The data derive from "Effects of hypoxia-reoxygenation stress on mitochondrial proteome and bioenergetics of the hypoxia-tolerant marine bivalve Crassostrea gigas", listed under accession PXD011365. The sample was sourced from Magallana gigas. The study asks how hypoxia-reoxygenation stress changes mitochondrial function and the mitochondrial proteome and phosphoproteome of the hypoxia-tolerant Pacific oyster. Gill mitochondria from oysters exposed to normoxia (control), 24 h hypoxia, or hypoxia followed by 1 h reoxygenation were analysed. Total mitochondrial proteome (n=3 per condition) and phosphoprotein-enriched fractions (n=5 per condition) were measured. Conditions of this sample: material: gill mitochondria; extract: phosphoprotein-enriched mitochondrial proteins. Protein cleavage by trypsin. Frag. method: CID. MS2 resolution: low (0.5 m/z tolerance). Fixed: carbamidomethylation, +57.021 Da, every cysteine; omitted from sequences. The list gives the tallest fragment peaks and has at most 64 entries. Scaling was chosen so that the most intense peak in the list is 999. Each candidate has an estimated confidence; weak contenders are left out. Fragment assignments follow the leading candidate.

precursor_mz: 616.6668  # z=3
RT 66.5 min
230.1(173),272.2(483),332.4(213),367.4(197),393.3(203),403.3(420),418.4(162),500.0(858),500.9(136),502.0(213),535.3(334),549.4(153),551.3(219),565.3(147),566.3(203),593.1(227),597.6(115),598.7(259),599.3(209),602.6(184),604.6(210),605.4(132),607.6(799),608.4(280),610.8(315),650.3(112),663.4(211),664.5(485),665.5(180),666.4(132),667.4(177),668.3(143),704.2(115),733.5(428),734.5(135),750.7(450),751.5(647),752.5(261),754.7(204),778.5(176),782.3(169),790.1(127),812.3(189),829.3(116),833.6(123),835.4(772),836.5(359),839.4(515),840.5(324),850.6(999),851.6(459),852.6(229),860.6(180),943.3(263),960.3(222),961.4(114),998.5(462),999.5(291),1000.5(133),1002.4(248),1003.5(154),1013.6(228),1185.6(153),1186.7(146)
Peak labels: y(5) = 535.3 | y(6) +K = 663.4 | y(7) +D = 778.5 | y(8) +G = 835.4 | y(8)^2 = 418.4 | y(9) +Y = 998.5 | y(9)^2 = 500.0 | y(10)^2 +V = 549.4 | y(11)^2 +S = 593.1 | y(14)^2 +PLI = 754.7 | b(5) = 551.3 | b(6) +I = 664.5 | b(7) +S = 751.5 | b(8) +V = 850.6 | b(9) +Y = 1013.6 | b(11) +GD = 1185.6 | b(14)^2 +KGE = 750.7 | parent-H2O^3 = 610.8 | b(6) 13C = 665.5 | b(7) 13C = 752.5 | y(8) 13C = 836.5 | y(9) 13C = 999.5
First choice: [Acetyl]-AARPLISVYGDKGETTK - secure, 99%
Formula: C81H134N22O27
Theoretical neutral mass: 1846.9789 Da
Share of listed intensity explained: 46%
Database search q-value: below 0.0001
Order taken from the database: A1-R3, P4-L5, G13-E14, T15-K17